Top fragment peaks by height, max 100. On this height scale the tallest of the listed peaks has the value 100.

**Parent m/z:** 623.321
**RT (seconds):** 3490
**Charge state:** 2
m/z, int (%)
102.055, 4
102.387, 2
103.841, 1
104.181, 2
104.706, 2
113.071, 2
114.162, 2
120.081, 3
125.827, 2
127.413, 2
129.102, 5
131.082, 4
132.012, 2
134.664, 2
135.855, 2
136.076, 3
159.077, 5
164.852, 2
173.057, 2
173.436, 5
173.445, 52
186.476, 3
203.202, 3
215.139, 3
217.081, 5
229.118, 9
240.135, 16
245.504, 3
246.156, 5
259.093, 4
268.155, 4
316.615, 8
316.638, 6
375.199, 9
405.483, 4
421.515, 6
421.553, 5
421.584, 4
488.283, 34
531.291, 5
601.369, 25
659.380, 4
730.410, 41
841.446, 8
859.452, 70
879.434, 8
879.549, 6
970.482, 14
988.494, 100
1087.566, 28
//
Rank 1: GTVEEEIIERA - 0.99
Modified residues: none
Elemental formula: C52H88N14O21
Monoisotopic mass: 1244.6248 Da
Share of listed intensity explained: 69%
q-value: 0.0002
Source protein: Chromodomain-helicase-DNA-binding protein 2 (CHD2, O14647)
Position in protein: 919-929
Peak annotations:
| m/z | ion |
|---|---|
| 102.055 | Imm-E |
| 131.082 | a2+ |
| 159.077 | b2+ |
| 229.118 | int VE |
| 240.135 | b3-H2O+ |
| 246.156 | y2+ |
| 259.093 | int EE |
| 375.199 | y3+ |
| 488.283 | y4+ |
| 601.369 | y5+ |
| 730.410 | y6+ |
| 841.446 | y7-H2O+ |
| 859.452 | y7+ |
| 970.482 | y8-H2O+ |
| 988.494 | y8+ |
| 1087.566 | y9+ |

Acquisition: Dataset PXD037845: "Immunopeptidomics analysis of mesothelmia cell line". Sample species: Homo sapiens. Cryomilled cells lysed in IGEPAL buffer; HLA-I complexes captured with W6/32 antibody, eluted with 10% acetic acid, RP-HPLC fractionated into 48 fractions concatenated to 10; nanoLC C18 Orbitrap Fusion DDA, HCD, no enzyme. No protease was added before measurement. MS/MS acquired on Orbitrap Fusion.